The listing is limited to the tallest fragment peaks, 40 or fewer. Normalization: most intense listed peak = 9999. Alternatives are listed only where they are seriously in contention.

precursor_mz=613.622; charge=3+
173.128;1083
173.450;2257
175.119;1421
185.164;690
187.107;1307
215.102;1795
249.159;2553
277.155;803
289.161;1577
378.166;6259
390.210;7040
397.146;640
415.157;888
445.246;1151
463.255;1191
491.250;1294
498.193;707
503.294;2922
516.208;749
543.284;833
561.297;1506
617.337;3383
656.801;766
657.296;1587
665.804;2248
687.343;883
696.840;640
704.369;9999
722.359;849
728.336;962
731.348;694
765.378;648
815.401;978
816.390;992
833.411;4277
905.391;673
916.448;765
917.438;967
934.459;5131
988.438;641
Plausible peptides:
* VDYIGGDGQTESNITNR [99%]
Backbone bonds with an ion: 11 of 16
Taxon: Enterocloster hominis
Observed mass: 1837.844 Da
Peaks accounted for: 175.119 y1, 187.107 a2, 215.102 b2, 249.159 int(YI-CO), 277.155 int(YI), 289.161 y2, 378.166 b3, 390.210 y3, 463.255 a4, 491.250 b4, 503.294 y4, 617.337 y5, 665.804 y13-H2O++, 687.343 y6-NH3, 704.369 y6, 731.348 y14++, 815.401 y7-H2O, 816.390 y7-NH3, 833.411 y7, 916.448 y8-H2O, 917.438 y8-NH3, 934.459 y8, 988.438 b10-H2O

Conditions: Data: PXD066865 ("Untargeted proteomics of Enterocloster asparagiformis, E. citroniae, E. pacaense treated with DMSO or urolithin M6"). Recorded for this sample: material: cell lysate; treatment: vehicle (DMSO); time: 4 h. The enzyme used for digestion was trypsin. Instrument of acquisition: Orbitrap Fusion.